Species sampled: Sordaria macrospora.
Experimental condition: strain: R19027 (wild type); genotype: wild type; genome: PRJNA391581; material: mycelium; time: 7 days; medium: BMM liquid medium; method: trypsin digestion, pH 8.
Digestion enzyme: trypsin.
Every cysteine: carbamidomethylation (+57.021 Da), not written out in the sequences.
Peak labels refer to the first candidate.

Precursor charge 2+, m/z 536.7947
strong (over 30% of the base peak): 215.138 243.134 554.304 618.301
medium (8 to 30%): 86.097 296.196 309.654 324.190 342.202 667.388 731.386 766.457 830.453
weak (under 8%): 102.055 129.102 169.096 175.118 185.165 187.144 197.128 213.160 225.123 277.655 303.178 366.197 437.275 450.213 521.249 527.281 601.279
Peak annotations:
175.118 y1
303.178 y2
450.213 y3
521.249 y4
618.301 y5
309.654 y5 2+
731.386 y6
366.197 y6 2+
830.453 y7
243.134 b2
342.202 b3
554.304 y5-CH4SO
601.279 y5-NH3
277.655 y5-CH4SO 2+
667.388 y6-CH4SO
766.457 y7-CH4SO
225.123 b2-H2O
324.190 b3-H2O
437.275 b4-H2O
102.055 a1
215.138 a2
169.096 internal PA
185.165 internal LV-CO
213.160 internal LV
86.097 imm L/I
ID: ELVLPAM[+15.9949]QR
Estimated confidence: 0.99
Formula: C46H81N13O14S | Error: +0.2 ppm | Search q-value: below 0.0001